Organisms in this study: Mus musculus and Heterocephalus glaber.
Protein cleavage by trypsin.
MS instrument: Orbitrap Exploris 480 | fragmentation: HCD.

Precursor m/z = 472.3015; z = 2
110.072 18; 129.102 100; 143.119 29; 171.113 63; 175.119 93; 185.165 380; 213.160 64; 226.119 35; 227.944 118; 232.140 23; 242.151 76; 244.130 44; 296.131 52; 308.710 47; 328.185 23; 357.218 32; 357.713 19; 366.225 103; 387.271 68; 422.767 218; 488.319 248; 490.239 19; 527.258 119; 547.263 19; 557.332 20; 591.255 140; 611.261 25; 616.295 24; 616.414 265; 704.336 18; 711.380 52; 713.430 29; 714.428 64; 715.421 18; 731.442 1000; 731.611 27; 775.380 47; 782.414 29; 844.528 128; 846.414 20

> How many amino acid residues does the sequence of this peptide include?
It has 8 residues.

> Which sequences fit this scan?
VIDKTLVR [0.99]

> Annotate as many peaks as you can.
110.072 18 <n/a>; 129.102 100 <n/a>; 143.119 29 <n/a>; 171.113 63 <n/a>; 175.119 93 <y1>; 185.165 380 <a2>; 213.160 64 <b2>; 226.119 35 <n/a>; 227.944 118 <n/a>; 232.140 23 <n/a>; 242.151 76 <n/a>; 244.130 44 <int(DK)>; 296.131 52 <n/a>; 308.710 47 <y5^2>; 328.185 23 <b3>; 357.218 32 <y6-18^2>; 357.713 19 <y6-17^2>; 366.225 103 <y6^2>; 387.271 68 <y3>; 422.767 218 <y7^2>; 488.319 248 <y4>; 490.239 19 <n/a>; 527.258 119 <n/a>; 547.263 19 <n/a>; 557.332 20 <b5>; 591.255 140 <n/a>; 611.261 25 <n/a>; 616.295 24 <n/a>; 616.414 265 <y5>; 704.336 18 <n/a>; 711.380 52 <n/a>; 713.430 29 <y6-18>; 714.428 64 <n/a>; 715.421 18 <n/a>; 731.442 1000 <y6>; 731.611 27 <n/a>; 775.380 47 <n/a>; 782.414 29 <n/a>; 844.528 128 <y7>; 846.414 20 <n/a>

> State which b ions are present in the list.
b2, b3 and b5.

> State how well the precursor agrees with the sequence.
With a calculated m/z of 472.3004, the error comes to +2.4 ppm.

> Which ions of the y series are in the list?
y1, y3, y4, y5, y6 and y7.